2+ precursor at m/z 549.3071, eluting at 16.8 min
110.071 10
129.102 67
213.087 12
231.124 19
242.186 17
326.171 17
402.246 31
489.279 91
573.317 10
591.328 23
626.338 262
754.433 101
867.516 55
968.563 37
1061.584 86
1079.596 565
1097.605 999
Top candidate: ETLKHSGIGR, probability 99%
Mods: none | Monoisotopic mass: 1096.5989 Da | Error: +0.7 ppm | Bond coverage: 6 of 9 | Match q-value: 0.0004 | Taxon: Homo sapiens | Precursor neutral mass: 1096.600 Da
Marked peaks: 110.07 = imm. H; 213.09 = b2-H2O; 326.17 = b3-H2O; 402.25 = y4; 489.28 = y5; 591.33 = b5-H2O; 626.34 = y6; 754.43 = y7; 867.52 = y8; 968.56 = y9; 1097.61 = p

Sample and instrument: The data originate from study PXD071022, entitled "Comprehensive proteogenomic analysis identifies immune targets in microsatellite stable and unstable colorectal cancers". Species: Homo sapiens. Experimental condition: material: primary tumor tissue (colon); clinical group: colorectal adenocarcinoma; extract: HLA class I peptides (W6/32 immunoprecipitation). Sample preparation did not include digestion with a protease. Instrument for these spectra: Orbitrap Ascend.